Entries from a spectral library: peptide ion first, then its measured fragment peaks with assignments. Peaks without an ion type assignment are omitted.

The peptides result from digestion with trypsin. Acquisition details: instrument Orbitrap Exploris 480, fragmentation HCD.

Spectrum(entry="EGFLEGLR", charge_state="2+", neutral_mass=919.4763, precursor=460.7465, moz=[102.055,120.081,143.118,158.093,159.077,169.061,171.112,175.119,177.102,187.071,205.097,215.140,233.165,243.134,261.161,288.204,294.179,300.154,306.145,316.129,328.197,334.140,345.225,367.715,390.203,429.216,456.259,474.267,569.341,587.351,734.419,791.440], relInt=[857,5757,281,303,231,889,220,1208,203,1180,172,798,944,726,314,306,523,177,119,531,141,750,7310,222,319,517,1345,10000,263,6787,1737,1240], ann=["a1","F immonium","int GL-CO","y1-NH3","a2","b2-H2O","int GL","y1","int GF-CO","b2","int GF","int LE-CO","int FL-CO","int LE","int FL","y2","y5²⁺","int LEG","a3","b3-H2O","y3-NH3","b3","y3","y6²⁺","int FLE","b4-H2O","y4-H2O","y4","y5-H2O","y5","y6","y7"])
Probability correct: 0.99

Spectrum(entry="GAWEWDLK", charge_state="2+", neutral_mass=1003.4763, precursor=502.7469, moz=[101.071,102.055,129.066,129.102,130.086,147.113,159.092,230.129,242.187,258.125,260.197,288.135,297.135,298.121,302.114,315.145,316.129,375.224,413.146,415.199,430.203,431.155,438.718,444.187,561.304,617.236,672.337,690.346,727.284,859.403,876.426], relInt=[3960,154,2156,972,611,1582,10000,411,329,388,4924,550,400,260,654,790,1671,1627,776,409,1932,922,997,335,5532,939,1602,7593,114,292,5098], ann=["a2","E immonium","b2","y1-H2O","y1-NH3","y1","W immonium","int AW-CO","y2-H2O","int AW","y2","int WE-CO","b3-H2O","int WE-H2O","int WD","b3","int WE","y3","int EWD-H2O","int WDL","y6-NH3²⁺","int EWD","y6²⁺","b4","y4","int WEWD","y5-H2O","y5","b6-H2O","y6-NH3","y6"])
Probability correct: 0.99

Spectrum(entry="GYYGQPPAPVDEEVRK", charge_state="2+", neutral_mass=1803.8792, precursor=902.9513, moz=[101.071,129.102,136.076,193.098,221.094,226.119,266.151,268.166,349.151,384.155,402.282,413.184,441.178,446.204,486.260,521.785,531.332,541.239,551.223,552.211,569.238,570.311,577.299,609.831,610.323,618.834,660.366,666.278,673.859,674.351,711.380,775.386,784.391,792.906,834.381,874.461,893.937,894.432,971.514,1042.553,1139.606,1218.651,1219.633,1236.660,1421.736], relInt=[191,126,1400,379,553,204,356,136,1203,975,304,185,841,281,274,112,152,624,155,341,634,194,192,256,143,10000,531,441,306,355,193,177,220,306,338,116,179,420,1464,291,1796,303,201,7891,340], ann=["Q immonium","y1-H2O","Y immonium","a2","b2","int QP","int PPA","int APV","int YGQ","b3","y3","a4","b4","int YGQP","y8²⁺","y9²⁺","y4","a5","b5-H2O","b5-NH3","b5","y10²⁺","int PPAPVD","y11-H2O²⁺","y11-NH3²⁺","y11²⁺","y5","b6","y12-H2O²⁺","y12-NH3²⁺","y13²⁺","y6","y14-NH3²⁺","y14²⁺","b8","y7","precursor-H2O²⁺","precursor-NH3²⁺","y8","y9","y10","y11-H2O","y11-NH3","y11","y13"])
Probability correct: 0.99